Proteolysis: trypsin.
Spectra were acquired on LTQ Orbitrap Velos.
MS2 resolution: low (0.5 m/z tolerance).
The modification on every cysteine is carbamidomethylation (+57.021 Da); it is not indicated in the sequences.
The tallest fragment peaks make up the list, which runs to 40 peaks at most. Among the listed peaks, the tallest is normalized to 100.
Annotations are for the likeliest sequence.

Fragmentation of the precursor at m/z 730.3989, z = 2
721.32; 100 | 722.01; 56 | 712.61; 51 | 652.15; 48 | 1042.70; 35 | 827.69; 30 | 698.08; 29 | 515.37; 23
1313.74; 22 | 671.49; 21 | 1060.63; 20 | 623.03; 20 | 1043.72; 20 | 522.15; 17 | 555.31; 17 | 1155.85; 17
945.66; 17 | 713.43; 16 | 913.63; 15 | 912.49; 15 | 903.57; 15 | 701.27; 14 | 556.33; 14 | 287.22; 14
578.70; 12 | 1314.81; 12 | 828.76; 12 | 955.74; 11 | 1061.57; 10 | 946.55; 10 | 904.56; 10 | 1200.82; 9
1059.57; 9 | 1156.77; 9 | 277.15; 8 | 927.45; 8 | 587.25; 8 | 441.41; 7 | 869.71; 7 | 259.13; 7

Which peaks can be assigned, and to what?
515.37 = y5, 671.49 = y6 +R, 827.69 = y8 +GV, 955.74 = y9 +Q, 1042.70 = y10 +S, 1155.85 = y11 +L, 578.70 = y11 2+, 652.15 = y12 2+ +F, 945.66 = b8, 1200.82 = b11 +PSA, 1313.74 = b12 +L, 287.22 = b2-H2O, 927.45 = b8-H2O, 277.15 = a2, 522.15 = y10 2+ or b9 2+, 721.32 = precursor-H2O 2+, 828.76 = y8 isotope, 946.55 = b8 isotope, 1043.72 = y10 isotope, 1156.77 = y11 isotope, 1314.81 = b12 isotope

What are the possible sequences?
(ac)-DFLSQGVRPSALK (confidence 85%)